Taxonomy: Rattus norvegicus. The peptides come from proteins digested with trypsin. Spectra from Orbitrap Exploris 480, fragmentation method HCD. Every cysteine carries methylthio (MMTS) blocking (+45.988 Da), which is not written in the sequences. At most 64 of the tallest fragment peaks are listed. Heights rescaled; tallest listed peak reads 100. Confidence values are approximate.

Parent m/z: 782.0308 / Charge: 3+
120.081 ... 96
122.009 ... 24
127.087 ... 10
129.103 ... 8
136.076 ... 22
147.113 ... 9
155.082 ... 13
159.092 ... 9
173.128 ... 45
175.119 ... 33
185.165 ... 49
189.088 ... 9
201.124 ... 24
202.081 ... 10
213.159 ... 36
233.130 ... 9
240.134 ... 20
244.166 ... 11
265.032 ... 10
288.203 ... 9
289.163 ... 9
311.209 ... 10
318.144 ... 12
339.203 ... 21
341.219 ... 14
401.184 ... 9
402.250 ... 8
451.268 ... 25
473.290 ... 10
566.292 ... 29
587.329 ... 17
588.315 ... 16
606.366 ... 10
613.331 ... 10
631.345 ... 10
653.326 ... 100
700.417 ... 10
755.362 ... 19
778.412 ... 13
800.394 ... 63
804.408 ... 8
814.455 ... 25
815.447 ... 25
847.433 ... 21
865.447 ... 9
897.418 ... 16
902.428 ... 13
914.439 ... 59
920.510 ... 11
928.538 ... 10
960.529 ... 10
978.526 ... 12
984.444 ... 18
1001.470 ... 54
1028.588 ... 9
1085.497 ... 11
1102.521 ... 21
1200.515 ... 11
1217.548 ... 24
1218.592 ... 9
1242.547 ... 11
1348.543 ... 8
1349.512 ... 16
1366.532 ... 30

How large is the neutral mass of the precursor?
The value is 2343.071 Da, the product of (m/z − 1.00728) and 3.

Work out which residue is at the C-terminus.
Arginine [R].

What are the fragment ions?
| m/z | ion |
|---|---|
| 175.119 | y1 |
| 288.203 | y2 |
| 451.268 | y3 |
| 566.292 | y4 |
| 653.326 | y5 |
| 800.394 | y6 |
| 914.439 | y7 |
| 1001.470 | y8 |
| 1102.521 | y9 |
| 1217.548 | y10 |
| 1366.532 | y11 |
| 213.159 | b2 |
| 631.345 | b6 |
| 778.412 | b7 |
| 865.447 | b8 |
| 978.526 | b9 |
| 1242.547 | b11 |
| 897.418 | y7-NH3 |
| 984.444 | y8-NH3 |
| 1085.497 | y9-NH3 |
| 1200.515 | y10-NH3 |
| 1348.543 | y11-H2O |
| 1349.512 | y11-NH3 |
| 613.331 | b6-H2O |
| 847.433 | b8-H2O |
| 960.529 | b9-H2O |
| 185.165 | a2 |
| 127.087 | internal GP-CO |
| 155.082 | internal GP |
| 173.128 | internal SI-CO |
| 189.088 | internal TS |
| 201.124 | internal SI |
| 202.081 | internal SN |
| 265.032 | internal CD |
| 318.144 | internal GPY |
| 120.081 | immonium F |
| 136.076 | immonium Y |

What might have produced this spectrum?
VLGPYTFSICDTSNFSDYIR
P(correct): 0.99

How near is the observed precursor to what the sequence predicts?
Calc. m/z 782.0257, error +6.6 ppm.

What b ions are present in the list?
b2, b6, b7, b8, b9 and b11.

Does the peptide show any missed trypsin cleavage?
There are none.

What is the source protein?
Ubiquitin-like modifier-activating enzyme 1 (Uba1, Q5U300), residues 269 to 288.